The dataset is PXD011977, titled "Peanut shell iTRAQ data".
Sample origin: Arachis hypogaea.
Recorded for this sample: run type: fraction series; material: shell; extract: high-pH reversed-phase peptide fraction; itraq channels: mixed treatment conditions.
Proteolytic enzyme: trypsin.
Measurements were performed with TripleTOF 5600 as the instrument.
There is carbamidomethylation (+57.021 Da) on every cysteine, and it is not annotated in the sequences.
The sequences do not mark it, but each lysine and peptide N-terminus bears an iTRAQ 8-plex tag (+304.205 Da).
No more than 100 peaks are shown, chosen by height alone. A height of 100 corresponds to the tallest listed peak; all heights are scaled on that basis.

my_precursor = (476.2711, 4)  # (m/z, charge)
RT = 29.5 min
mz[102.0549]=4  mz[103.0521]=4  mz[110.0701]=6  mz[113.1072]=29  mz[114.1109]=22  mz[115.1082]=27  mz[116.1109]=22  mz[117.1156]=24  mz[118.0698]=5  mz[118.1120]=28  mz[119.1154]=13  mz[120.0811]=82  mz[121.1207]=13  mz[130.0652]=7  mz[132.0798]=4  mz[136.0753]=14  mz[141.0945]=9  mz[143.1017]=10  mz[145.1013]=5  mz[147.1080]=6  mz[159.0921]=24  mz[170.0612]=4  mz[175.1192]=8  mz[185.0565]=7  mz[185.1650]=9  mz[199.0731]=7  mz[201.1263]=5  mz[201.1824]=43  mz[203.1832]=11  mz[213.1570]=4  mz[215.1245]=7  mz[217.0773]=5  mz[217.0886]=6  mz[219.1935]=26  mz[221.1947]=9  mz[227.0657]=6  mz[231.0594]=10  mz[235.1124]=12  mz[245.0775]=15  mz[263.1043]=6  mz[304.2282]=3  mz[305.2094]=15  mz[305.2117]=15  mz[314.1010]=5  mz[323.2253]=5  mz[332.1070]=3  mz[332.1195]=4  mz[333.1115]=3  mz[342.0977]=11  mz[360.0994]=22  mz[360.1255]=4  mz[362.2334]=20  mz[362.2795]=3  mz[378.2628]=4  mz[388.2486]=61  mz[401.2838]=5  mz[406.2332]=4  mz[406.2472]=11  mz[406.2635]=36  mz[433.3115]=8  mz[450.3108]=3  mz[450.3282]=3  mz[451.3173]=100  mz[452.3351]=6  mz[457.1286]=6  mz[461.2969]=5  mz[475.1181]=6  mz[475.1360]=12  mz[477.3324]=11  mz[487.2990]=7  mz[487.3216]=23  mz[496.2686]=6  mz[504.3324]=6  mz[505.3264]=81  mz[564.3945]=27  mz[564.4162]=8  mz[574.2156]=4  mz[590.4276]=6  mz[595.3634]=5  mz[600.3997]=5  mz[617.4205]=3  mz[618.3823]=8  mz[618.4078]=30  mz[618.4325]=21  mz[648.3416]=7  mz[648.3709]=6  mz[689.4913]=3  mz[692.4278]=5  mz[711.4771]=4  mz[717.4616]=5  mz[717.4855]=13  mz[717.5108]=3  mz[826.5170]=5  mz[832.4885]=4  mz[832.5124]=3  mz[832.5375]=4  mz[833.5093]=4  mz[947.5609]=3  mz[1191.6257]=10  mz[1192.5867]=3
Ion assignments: y1 (451.3173), y2 (564.3945), y3 (711.4771), b1 (406.2635), b2 (505.3264), b3 (618.4078), b4 (717.4855), b5 (832.5124), b8 (1191.6257), y1-H2O (433.3115), b2-H2O (487.3216), b3-H2O (600.3997), a1 (378.2628), a3 (590.4276), a4 (689.4913), immonium E (102.0549), whole tag (305.2117), tag reporter (113.1072), tag reporter (114.1109), tag reporter (115.1082), tag reporter (116.1109), tag reporter (117.1156), tag reporter (118.1120), tag reporter (119.1154), tag reporter (121.1207)
Sequences that fit: {"TVLVDN(+0.98)EDFLK": "90%"}
Elemental formula: C72[13C]14H140N18[15N]2O27
Backbone bonds with an ion: 8 of 10
Neutral mass: 1901.055 Da